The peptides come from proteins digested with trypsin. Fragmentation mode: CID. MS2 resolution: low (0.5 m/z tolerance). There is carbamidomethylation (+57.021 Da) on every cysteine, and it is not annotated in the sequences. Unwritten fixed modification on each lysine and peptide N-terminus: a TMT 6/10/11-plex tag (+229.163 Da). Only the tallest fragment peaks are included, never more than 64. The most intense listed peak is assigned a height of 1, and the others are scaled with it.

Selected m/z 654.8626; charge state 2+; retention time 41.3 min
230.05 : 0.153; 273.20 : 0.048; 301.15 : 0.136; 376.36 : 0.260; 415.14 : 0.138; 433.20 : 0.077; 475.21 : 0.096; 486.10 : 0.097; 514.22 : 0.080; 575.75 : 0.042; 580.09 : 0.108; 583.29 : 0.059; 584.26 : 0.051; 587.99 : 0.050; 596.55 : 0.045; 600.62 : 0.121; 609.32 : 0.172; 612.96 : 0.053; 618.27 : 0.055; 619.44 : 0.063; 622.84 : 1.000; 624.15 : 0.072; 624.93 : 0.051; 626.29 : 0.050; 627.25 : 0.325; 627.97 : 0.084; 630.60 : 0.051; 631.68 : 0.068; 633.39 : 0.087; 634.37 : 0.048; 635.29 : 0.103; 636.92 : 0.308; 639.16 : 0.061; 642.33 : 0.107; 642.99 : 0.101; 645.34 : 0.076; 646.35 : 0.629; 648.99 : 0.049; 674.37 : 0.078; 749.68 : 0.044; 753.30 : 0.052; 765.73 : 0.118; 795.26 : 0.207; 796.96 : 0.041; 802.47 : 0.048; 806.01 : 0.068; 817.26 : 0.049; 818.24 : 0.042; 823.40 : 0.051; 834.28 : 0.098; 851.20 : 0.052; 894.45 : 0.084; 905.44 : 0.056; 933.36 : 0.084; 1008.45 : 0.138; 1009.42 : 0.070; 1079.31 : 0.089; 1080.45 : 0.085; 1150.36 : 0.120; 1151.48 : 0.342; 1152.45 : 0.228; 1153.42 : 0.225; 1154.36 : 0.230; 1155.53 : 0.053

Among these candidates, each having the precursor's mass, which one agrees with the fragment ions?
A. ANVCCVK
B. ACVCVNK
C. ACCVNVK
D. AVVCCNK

The peptide is ANVCCVK (A).

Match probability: 99%
Explained peaks:
273.20 → a1
301.15 → b1
376.36 → y1
415.14 → b2
475.21 → y2
486.10 → a3
514.22 → b3
618.27 → y3-NH3
635.29 → y3
674.37 → b4
795.26 → y4
817.26 → b5-NH3
834.28 → b5
894.45 → y5
905.44 → a6
933.36 → b6
1008.45 → y6
1009.42 → y6 iso1